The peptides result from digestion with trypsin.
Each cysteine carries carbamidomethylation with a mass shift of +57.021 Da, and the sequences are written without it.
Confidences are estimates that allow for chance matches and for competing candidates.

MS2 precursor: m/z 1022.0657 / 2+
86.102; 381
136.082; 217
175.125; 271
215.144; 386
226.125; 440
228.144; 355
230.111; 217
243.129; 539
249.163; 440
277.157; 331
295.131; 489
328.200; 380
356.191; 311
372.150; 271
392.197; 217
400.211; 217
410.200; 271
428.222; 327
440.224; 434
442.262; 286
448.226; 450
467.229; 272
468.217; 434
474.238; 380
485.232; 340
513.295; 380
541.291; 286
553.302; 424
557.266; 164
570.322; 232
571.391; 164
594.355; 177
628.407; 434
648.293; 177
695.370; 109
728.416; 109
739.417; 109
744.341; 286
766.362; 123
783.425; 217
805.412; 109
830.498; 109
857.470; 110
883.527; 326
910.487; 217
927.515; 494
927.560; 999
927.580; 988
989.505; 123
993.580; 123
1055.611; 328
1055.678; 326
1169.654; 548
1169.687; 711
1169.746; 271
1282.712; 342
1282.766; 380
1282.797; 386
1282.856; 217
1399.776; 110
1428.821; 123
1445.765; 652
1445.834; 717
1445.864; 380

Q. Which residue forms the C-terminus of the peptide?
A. The residue is arginine (R).

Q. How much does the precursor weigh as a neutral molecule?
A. Computed: 2042.117 Da. Method: (m/z − 1.00728) × 2.

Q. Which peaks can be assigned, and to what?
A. y1 175.125, a2 215.144, TGA internal 230.111, b2 243.129, AGNI internal 356.191, EAGN internal 372.150, b5-18 467.229, b5-17 468.217, b5 485.232, PTTGAI internal 541.291, y5 571.391, y6 628.407, b7-17 744.341, y8 830.498, y9 927.560, y10 1055.678, y11 1169.687, y12 1282.797, y13-17 1428.821, y13 1445.834

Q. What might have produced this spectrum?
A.
1. IEAGNIYINKPTTGAIVLR (0.99)

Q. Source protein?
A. L-glutamate gamma-semialdehyde dehydrogenase (F7218_02085, A0A7K1NZN3, Helicobacter pylori), residues 918 to 936; it is shared, with other genes numbering 36.

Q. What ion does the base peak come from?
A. The peak at m/z 927.560 is assigned to y9, which represents the last 9 residues (PTTGAIVLR), charge 1+.

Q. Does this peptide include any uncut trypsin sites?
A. None.